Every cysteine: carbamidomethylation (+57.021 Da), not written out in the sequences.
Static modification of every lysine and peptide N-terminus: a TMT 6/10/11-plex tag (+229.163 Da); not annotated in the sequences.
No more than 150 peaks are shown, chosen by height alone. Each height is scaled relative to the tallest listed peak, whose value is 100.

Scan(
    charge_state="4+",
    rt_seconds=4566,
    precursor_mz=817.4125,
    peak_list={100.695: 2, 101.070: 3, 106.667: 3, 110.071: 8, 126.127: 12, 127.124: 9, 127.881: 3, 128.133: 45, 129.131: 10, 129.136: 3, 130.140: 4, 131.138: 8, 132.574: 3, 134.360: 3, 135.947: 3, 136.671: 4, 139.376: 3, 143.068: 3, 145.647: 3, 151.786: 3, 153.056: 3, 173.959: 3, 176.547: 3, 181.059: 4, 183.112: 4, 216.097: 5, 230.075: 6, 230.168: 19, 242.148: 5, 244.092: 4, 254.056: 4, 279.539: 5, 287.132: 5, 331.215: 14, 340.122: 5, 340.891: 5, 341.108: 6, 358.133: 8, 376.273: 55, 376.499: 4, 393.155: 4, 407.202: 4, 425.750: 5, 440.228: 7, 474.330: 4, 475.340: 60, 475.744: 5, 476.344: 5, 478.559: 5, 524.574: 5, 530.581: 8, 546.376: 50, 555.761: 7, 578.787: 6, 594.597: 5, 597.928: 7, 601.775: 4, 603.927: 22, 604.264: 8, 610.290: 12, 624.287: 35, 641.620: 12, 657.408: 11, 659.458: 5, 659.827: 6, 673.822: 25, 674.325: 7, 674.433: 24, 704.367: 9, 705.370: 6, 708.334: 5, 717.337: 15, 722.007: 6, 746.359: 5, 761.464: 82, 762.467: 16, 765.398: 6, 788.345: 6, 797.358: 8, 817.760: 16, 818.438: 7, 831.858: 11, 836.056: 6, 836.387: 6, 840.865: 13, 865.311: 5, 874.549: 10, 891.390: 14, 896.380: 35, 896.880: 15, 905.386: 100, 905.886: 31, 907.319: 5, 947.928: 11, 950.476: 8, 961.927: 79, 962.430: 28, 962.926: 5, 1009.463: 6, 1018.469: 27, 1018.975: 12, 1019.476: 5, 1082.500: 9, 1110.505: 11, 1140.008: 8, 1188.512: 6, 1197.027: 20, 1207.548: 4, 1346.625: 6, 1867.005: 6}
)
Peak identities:
376.273	y1
475.340	y2
546.376	y3
674.433	y4
761.464	y5
874.549	y6
331.215	b1
765.398	b5
440.228	b6(2+)
950.476	b7
475.744	b7(2+)
1110.505	b8
555.761	b8(2+)
624.287	b9(2+)
1346.625	b10
673.822	b10(2+)
717.337	b11(2+)
478.559	b11(3+)
797.358	b12(2+)
840.865	b13(2+)
905.386	b14(2+)
603.927	b14(3+)
961.927	b15(2+)
641.620	b15(3+)
1018.469	b16(2+)
1082.500	b17(2+)
722.007	b17(3+)
1140.008	b18(2+)
1197.027	b19(2+)
836.056	b20(3+)
657.408	y4-NH3
708.334	b11-H2O(2+)
788.345	b12-H2O(2+)
831.858	b13-H2O(2+)
896.380	b14-H2O(2+)
1009.463	b16-H2O(2+)
1188.512	b19-NH3(2+)
216.097	SQ internal
230.075	DN internal
242.148	LQ internal
244.092	EN internal
287.132	SQA internal
358.133	QDN internal
101.070	immonium Q
110.071	immonium H
230.168	intact tag
126.127	tag reporter
127.124	tag reporter
128.133	tag reporter
129.131	tag reporter
129.136	tag reporter
130.140	tag reporter
131.138	tag reporter
476.344	y2+i
604.264	b14(3+)+i
674.325	b10(2+)+i
762.467	y5+i
836.387	b20(3+)+i
896.880	b14-H2O(2+)+i
905.886	b14(2+)+i
962.430	b15(2+)+i
962.926	b15(2+)+2i
1018.975	b16(2+)+i
1019.476	b16(2+)+2i
Shortlist: {"TPHAENACHVSCSELLQDNISQAVK": "99%"}
Calculated mass: 3265.6225 Da
Mass error: -0.5 ppm
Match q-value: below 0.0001
Precursor neutral mass: 3265.621 Da

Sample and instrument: The sample was sourced from Felis catus. Conditions of this sample: material: kidney cortex. The proteins had been digested by trypsin. MS instrument: Orbitrap Fusion Lumos.